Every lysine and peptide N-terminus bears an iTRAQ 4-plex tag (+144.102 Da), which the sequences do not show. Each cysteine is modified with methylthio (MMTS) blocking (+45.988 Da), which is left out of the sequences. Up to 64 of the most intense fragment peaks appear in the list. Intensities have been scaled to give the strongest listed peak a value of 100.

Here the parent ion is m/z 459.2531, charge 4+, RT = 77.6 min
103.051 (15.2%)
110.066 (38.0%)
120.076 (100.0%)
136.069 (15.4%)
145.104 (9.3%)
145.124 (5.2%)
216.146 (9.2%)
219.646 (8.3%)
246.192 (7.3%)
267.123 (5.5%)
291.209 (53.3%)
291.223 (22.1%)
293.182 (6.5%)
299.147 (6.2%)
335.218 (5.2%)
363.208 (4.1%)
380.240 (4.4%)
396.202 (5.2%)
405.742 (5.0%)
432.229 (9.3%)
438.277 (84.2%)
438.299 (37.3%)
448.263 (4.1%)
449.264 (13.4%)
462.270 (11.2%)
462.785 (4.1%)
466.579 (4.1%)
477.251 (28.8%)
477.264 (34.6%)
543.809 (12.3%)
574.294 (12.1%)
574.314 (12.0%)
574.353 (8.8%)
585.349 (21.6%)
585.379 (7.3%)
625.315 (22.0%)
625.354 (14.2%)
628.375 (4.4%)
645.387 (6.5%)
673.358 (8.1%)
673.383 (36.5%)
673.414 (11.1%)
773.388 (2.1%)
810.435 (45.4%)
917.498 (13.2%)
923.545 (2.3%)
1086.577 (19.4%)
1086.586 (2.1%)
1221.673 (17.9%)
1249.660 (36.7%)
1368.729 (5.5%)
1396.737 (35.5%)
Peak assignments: 291.209 = y1 +K | 438.277 = y2 +F | 219.646 = y2(2+) | 585.349 = y3 +F | 293.182 = y3(2+) | 216.146 = b1 +A | 363.208 = b2 +F | 477.264 = b3 +N | 574.314 = b4 +P | 673.383 = b5 +V | 810.435 = b6 +H | 462.270 = b7(2+) +I | 1086.586 = b8 +Y | 1249.660 = b9 +Y | 625.315 = b9(2+) | 1396.737 = b10 +F | 335.218 = a2 | 449.264 = a3 | 645.387 = a5 | 1368.729 = a10 | 917.498 = precursor(2+)
Peptide call: AFNPVHIYYFFK, probability 99%
PTMs: only the fixed ones
Formula: C88[13C]6H128N18[15N]2O18
Calculated monoisotopic mass: 1832.9857 Da
Bonds covered: 11 of 11
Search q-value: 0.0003
Measured neutral mass: 1832.983 Da
Order not fixed by the main ion series: none

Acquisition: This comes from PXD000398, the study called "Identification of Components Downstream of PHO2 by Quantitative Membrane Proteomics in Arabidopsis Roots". The sample was obtained from Arabidopsis thaliana. Sample conditions: material: root; fraction: SCX fraction 48. The proteins had been digested by trypsin. Measurements were performed with TripleTOF 5600 as the instrument.